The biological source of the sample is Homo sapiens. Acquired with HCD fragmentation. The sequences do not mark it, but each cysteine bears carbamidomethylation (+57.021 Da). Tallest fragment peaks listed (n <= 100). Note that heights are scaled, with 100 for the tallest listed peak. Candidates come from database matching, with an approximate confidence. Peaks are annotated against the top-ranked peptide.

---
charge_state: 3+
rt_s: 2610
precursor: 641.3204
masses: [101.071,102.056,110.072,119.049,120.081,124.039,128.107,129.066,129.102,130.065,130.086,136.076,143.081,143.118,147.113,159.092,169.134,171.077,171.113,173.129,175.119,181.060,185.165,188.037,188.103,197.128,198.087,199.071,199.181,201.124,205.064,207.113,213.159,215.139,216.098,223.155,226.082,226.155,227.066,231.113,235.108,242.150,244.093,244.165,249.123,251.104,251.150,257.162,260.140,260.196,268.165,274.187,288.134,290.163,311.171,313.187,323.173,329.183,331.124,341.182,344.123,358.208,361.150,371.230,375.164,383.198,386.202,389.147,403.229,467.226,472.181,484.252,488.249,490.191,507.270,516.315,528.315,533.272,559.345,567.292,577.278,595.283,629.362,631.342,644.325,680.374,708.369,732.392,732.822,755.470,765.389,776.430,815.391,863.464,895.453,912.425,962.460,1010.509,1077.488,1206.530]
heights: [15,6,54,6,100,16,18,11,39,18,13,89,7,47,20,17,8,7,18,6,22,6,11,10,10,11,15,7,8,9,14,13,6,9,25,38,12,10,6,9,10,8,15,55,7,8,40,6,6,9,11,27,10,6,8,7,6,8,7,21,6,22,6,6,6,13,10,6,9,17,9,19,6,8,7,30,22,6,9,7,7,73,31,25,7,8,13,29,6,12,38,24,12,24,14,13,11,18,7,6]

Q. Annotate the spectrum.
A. 147.11 is y1; 244.17 is y2; 358.21 is y3; 528.32 is y5; 629.36 is y6; 776.43 is y7; 863.46 is y8; 251.15 is b2; 467.23 is b4; 595.28 is b5; 708.37 is b6; 765.39 is b7; 383.20 is b7^2+; 912.43 is b8; 129.10 is y1-18; 130.09 is y1-17; 226.16 is y2-18; 341.18 is y3-17; 577.28 is b5-18; 223.16 is a2; 567.29 is a5; 680.37 is a6; 386.20 is int. TGLN; 101.07 is immonium Q; 110.07 is immonium H; 120.08 is immonium F

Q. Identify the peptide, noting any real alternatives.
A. HITDQIGM[+15.9949]FSFTGLNPK
Assignment confidence: 99%

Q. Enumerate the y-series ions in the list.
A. y1, y2, y3, y5, y6, y7 and y8.

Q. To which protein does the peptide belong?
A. Aspartate aminotransferase, cytoplasmic (GOT1, P17174), residues 353 to 369.

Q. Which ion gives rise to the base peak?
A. m/z 120.081 = immonium F; the immonium ion of phenylalanine.